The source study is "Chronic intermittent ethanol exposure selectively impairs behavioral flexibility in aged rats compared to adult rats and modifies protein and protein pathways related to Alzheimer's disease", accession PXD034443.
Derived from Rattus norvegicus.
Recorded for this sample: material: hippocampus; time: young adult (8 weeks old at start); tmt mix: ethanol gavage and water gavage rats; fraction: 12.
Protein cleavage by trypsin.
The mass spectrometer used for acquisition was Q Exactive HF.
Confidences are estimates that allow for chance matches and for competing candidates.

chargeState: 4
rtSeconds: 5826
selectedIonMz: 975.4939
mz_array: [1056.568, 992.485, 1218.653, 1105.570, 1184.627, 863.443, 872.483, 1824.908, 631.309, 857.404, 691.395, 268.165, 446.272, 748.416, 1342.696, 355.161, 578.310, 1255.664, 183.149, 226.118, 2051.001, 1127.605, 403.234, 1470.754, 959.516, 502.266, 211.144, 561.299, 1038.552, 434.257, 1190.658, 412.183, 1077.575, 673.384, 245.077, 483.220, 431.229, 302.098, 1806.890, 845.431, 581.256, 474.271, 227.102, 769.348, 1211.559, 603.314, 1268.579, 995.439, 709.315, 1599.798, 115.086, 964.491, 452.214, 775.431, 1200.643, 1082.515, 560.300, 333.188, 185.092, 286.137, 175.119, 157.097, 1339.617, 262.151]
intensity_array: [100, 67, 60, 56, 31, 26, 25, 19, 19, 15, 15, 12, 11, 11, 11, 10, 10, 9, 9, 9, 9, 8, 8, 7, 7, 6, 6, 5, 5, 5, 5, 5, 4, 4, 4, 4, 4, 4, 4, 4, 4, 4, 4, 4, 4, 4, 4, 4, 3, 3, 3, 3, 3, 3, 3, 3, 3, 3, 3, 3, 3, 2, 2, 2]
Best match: (tmtpro)-EGSLGDELLPLGYAEPEPQEGASAGAPSPTLDLASR
Assignment confidence: near certain, 99%
PTMs: a TMTpro tag on the N-terminus
Chemical formula: C163[13C]7H269N41[15N]2O61
Matched intensity: 91%
Bond coverage: 25 of 35
Source protein: Potassium channel tetramerization domain containing 12 (Kctd12, A0A8I5Y7I2)
Protein's organism: Rattus norvegicus
Measured neutral mass: 3897.946 Da
Fragment assignments: int(PS-CO) at 157.097; y1 at 175.119; int(LP-CO) at 183.149; int(PS) at 185.092; int(LP) at 211.144; int(PQ) at 226.118; int(EP) at 227.102; int(DE) at 245.077; y2 at 262.151; int(PLG) at 268.165; int(GDE) at 302.098; y3 at 333.188; int(EPQ) at 355.161; int(PQEG) at 412.183; int(PLGY) at 431.229; b1 at 434.257; y4 at 446.272; int(PEPQ) at 452.214; int(PQEGA) at 483.220; int(PLGYA) at 502.266; b3-H2O at 560.300; y5 at 561.299; b3 at 578.310; int(PEPQE) at 581.256; int(PLGYAE) at 631.309; b4-H2O at 673.384; b4 at 691.395; b5 at 748.416; y7 at 775.431; b6-H2O at 845.431; b6 at 863.443; y8 at 872.483; y9 at 959.516; a7 at 964.491; b7 at 992.485; y10-H2O at 1038.552; y10 at 1056.568; a8 at 1077.575; b8 at 1105.570; y11 at 1127.605; y12 at 1184.627; a9 at 1190.658; b9-H2O at 1200.643; b9 at 1218.653; y13 at 1255.664; y14 at 1342.696; y16 at 1470.754; y17 at 1599.798; y19-H2O at 1806.890; y19 at 1824.908; y21 at 2051.001